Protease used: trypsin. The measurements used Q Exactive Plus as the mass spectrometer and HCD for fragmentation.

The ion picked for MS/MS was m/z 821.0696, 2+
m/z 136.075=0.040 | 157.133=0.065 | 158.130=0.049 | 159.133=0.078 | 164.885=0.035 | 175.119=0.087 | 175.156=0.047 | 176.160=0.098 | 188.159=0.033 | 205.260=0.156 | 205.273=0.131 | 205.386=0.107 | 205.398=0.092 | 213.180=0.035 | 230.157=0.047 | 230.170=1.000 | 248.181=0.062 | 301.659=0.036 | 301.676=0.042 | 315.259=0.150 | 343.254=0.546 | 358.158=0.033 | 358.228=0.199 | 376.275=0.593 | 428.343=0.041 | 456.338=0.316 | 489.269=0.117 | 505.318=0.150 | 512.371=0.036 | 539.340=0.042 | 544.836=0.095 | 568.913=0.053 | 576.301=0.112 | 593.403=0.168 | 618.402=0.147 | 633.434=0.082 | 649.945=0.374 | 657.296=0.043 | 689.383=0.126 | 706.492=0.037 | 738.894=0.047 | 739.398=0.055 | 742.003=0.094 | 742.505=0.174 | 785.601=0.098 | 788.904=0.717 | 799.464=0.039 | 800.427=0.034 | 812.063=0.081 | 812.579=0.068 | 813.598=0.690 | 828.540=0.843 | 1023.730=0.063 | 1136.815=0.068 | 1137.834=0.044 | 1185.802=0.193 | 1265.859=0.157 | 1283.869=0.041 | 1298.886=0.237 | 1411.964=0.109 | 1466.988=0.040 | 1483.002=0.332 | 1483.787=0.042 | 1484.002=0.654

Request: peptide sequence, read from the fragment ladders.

Charge 2+ and m/z 821.0696 put the neutral mass of the precursor at 1640.125 Da.

y series, C-terminal end first, starting from the mass of water plus a proton (19.018):
y1 376.275: +357.257 = K(+229.16)
y2 505.318: +129.043 = E
y3 618.402: +113.084 = L/I
y5 828.540: +210.138 = perhaps L/I + P (order unknown)
y6 1185.802: +357.262 = K(+229.16)
y7 1298.886: +113.084 = L/I
Subtract the last y ion from the whole peptide (MH+): 342.25 = L/I with the terminal +229.16

b series read N-terminus first; origin at a proton (1.007):
b1 343.254: +342.247 = L/I with the terminal +229.16
b2 456.338: +113.084 = L/I
b3 813.598: +357.260 = K(+229.16)
b5 1023.730: +210.132 = perhaps L/I + P (order unknown)
b6 1136.815: +113.085 = L/I
b7 1265.859: +129.044 = E
From the last b ion to the whole peptide (MH+, less water): 357.26 = K(+229.16)

That gives [TMT6plex]-LLK[TMT6plex]<gap 210.132>LEK[TMT6plex]; these steps do not settle the rest. Each L may be isoleucine.

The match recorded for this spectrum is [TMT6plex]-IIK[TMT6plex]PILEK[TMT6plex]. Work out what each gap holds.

210.132 = PI (calculated 210.137)
The peptide's calculated mass is 1640.121 Da.

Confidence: confident
Fragment assignments: 230.17 [intact tag]; 315.26 [a1]; 343.25 [b1]; 376.28 [y1]; 428.34 [a2]; 456.34 [b2]; 505.32 [y2]; 512.37 [b5^2]; 568.91 [b6^2]; 593.40 [y6^2]; 618.40 [y3]; 633.43 [b7^2]; 649.95 [y7^2]; 785.60 [a3]; 812.06 [parent-18^2]; 813.60 [b3]; 828.54 [y5]; 1023.73 [b5]; 1136.82 [b6]; 1185.80 [y6]; 1265.86 [b7]; 1298.89 [y7]